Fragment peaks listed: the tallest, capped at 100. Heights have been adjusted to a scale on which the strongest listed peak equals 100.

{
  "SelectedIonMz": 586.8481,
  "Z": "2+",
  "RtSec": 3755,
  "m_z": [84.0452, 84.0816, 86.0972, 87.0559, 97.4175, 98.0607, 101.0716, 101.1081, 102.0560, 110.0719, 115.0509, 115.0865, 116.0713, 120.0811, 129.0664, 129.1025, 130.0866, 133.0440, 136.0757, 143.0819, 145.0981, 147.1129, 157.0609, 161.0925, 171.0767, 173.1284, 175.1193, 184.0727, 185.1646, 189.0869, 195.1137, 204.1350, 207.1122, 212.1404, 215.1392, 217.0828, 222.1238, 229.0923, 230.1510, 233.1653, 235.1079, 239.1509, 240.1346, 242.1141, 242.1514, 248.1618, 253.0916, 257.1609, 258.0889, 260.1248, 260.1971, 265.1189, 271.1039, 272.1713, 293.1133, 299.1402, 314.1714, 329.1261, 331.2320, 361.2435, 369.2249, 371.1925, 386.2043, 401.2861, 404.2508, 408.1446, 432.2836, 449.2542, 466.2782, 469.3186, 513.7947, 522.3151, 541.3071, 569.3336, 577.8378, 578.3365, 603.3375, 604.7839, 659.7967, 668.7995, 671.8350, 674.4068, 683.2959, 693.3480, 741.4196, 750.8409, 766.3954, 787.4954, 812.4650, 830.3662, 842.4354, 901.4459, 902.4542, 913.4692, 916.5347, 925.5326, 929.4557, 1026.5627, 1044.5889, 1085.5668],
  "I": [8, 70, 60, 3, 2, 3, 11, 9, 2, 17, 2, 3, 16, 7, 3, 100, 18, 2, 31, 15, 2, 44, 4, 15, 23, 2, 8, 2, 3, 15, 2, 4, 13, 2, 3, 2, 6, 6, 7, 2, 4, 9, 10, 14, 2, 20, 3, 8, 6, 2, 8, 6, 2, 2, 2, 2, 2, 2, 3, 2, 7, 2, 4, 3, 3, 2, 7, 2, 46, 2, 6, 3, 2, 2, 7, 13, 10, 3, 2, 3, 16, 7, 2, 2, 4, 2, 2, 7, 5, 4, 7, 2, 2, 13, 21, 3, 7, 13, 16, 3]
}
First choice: KQELLEALTK - 0.90
Theoretical neutral mass: 1171.6812 Da
Precursor mass error: +0.3 ppm
Bond coverage: 8 of 9
Precursor neutral mass: 1171.682 Da
Explained peaks: 147.1129 (y1) | 248.1618 (y2) | 361.2435 (y3) | 432.2836 (y4) | 674.4068 (y6) | 787.4954 (y7) | 916.5347 (y8) | 1044.5889 (y9) | 257.1609 (b2) | 386.2043 (b3) | 741.4196 (b6) | 812.4650 (b7) | 925.5326 (b8) | 1026.5627 (b9) | 513.7947 (b9²⁺) | 129.1025 (y1-H2O) | 130.0866 (y1-NH3) | 230.1510 (y2-H2O) | 239.1509 (b2-H2O) | 240.1346 (b2-NH3) | 101.1081 (a1) | 577.8378 (precursor-H2O²⁺) | 578.3365 (precursor-NH3²⁺) | 314.1714 (LEA internal) | 371.1925 (QEL internal) | 84.0452 (E-H2O immonium) | 84.0816 (K-NH3 immonium) | 86.0972 (L/I immonium) | 101.0716 (Q immonium) | 102.0560 (E immonium)

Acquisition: The sample was obtained from Homo sapiens. The sample: material: cord blood-derived erythroid cells; fraction: SCX fraction 3; method: Q Exactive, label-free. Note that fragmentation was by HCD.